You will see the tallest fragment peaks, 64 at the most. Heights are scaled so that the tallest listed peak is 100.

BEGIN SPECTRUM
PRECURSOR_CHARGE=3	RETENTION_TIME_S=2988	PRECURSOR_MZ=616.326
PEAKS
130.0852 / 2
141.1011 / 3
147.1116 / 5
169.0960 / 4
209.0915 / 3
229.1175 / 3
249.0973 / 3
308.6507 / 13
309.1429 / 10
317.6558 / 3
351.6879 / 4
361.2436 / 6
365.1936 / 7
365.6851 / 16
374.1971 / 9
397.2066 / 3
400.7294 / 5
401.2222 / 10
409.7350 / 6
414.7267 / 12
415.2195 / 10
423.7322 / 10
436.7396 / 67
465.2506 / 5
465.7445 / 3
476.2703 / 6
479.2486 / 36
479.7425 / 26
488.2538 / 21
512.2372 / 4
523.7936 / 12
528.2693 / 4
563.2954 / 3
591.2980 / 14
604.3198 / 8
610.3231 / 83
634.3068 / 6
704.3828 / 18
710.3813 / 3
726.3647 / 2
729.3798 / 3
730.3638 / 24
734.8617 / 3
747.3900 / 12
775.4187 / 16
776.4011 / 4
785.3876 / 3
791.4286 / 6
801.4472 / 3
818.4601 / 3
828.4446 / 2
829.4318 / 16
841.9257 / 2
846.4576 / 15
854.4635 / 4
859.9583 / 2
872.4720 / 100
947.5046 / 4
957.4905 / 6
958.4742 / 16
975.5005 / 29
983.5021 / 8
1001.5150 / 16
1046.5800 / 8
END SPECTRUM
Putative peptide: QHRPDLVEPALDDTLK
Reliability: almost certain, 99%
Also possible: none found
Calculated mass: 1845.9585 Da | Explained intensity: 90% | Bonds covered: 12 of 15 | Neutral mass: 1845.956 Da
Peak identities: 147.1116 (y1+); 361.2436 (y3+); 476.2703 (y4+); 591.2980 (y5+); 704.3828 (y6+); 775.4187 (y7+); 872.4720 (y8+); 436.7396 (y8++); 1001.5150 (y9+); 791.4286 (y14++); 859.9583 (y15++); 634.3068 (b5+); 317.6558 (b5++); 747.3900 (b6+); 374.1971 (b6++); 846.4576 (b7+); 423.7322 (b7++); 975.5005 (b8+); 488.2538 (b8++); 130.0852 (y1-NH3+); 854.4635 (y8-H2O+); 983.5021 (y9-H2O+); 249.0973 (b2-NH3+); 308.6507 (b5-H2O++); 309.1429 (b5-NH3++); 729.3798 (b6-H2O+); 730.3638 (b6-NH3+); 365.1936 (b6-H2O++); 365.6851 (b6-NH3++); 828.4446 (b7-H2O+); 829.4318 (b7-NH3+); 414.7267 (b7-H2O++); 415.2195 (b7-NH3++); 957.4905 (b8-H2O+); 958.4742 (b8-NH3+); 479.2486 (b8-H2O++); 479.7425 (b8-NH3++); 528.2693 (b9-NH3++); 563.2954 (b10-H2O++); 734.8617 (b13-H2O++); 785.3876 (b14-H2O++); 841.9257 (b15-H2O++); 818.4601 (a7+); 947.5046 (a8+); 610.3231 (parent-H2O+++); 141.1011 (internal PA-CO); 169.0960 (internal PA); 229.1175 (internal DL); 397.2066 (internal VEPA); 512.2372 (internal PALDD)

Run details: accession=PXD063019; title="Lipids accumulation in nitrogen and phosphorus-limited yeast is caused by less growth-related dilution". Species in the dataset: Yarrowia lipolytica and Rhodotorula toruloides. Recorded for this sample: strain: IFO0880; material: cells; method: label-free data-dependent acquisition, Orbitrap Fusion Lumos. enzyme=trypsin. The method of fragmentation was HCD.